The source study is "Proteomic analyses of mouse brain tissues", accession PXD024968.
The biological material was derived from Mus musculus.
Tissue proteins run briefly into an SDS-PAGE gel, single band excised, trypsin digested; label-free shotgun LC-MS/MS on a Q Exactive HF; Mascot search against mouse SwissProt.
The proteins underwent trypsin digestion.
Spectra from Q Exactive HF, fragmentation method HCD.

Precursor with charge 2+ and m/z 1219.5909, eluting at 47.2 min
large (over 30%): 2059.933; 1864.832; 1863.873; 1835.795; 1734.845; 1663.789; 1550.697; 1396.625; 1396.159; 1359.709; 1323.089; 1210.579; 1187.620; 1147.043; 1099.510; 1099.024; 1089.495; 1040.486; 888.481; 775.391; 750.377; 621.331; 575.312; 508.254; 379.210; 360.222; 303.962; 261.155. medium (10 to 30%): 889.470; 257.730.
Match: IQHELEEAEERADIAESQVNK
Confidence: low
Other candidates: LQHELEEAEERADIAESQVNK - low
Leucine and isoleucine cannot be told apart here.
Labelled peaks, taking the likeliest candidate: 575.31 is y(5), 1550.70 is b(13), 1663.79 is b(14), 508.25 is b(4), 261.16 is y(2), 379.21 is b(3), 775.39 is y(7), 1863.87 is b(16), 888.48 is y(8), 1734.85 is b(15), 1210.58 is p-H2O^2+, 360.22 is y(3), 1359.71 is y(12), 750.38 is b(6), 621.33 is b(5), 1099.02 is y(19)^2+